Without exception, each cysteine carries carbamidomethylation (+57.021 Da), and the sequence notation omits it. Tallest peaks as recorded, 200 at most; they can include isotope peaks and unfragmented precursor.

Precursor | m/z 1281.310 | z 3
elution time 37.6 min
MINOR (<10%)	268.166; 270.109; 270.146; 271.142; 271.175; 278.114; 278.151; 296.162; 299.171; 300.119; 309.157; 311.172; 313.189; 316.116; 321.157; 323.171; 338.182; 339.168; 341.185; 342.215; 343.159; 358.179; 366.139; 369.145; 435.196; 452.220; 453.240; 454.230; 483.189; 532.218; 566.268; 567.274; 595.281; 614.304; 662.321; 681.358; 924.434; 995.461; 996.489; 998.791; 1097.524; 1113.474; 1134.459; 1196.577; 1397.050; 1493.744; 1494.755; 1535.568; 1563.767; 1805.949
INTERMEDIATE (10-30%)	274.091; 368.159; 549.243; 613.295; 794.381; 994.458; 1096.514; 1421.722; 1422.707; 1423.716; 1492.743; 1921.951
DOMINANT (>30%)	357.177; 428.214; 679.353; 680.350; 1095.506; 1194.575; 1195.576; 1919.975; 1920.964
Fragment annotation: 271.142 is int(AQA); 278.114 is int(NY); 299.171 is int(AGGI); 313.189 is int(AQI); 316.116 is int(AED); 321.157 is y2-NH3; 338.182 is y2; 343.159 is int(DLN); 357.177 is int(DIQ); 358.179 is int(DIQ) 13C; 428.214 is int(DIQA); 435.196 is y3-NH3; 452.220 is y3; 483.189 is int(FYN[Deamidated]G); 549.243 is y4-NH3; 566.268 is y4; 662.321 is y5-NH3; 679.353 is y5; 794.381 is y6; 994.458 is y8; 995.461 is y8 13C; 1095.506 is y9; 1096.514 is y9 13C; 1097.524 is y9 13C2; 1194.575 is y10; 1195.576 is y10 13C; 1196.577 is y10 13C2; 1492.743 is y14; 1493.744 is y14 13C; 1494.755 is y14 13C2; 1563.767 is y15
Call: IEGAQAFYN[Deamidated]GSLMAQIVKDIQAAGGIVTAEDLNNYR
Conf.: 50%
Close rivals: IEGAQAFYNGSLMAQIVKDIQAAGGIVTAEDLNNYR with an M+1 precursor (prob. 20%); IEGAQ[Deamidated]AFYNGSLMAQIVKDIQAAGGIVTAEDLNNYR (prob. 10%); IEGAQAFYNGSLMAQ[Deamidated]IVKDIQAAGGIVTAEDLNNYR (prob. 5%)
Taxon: Homo sapiens
Precursor neutral mass: 3840.908 Da

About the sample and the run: Sample: Homo sapiens. Sample details: material: urinary exosomes. Fragmentation was carried out by HCD.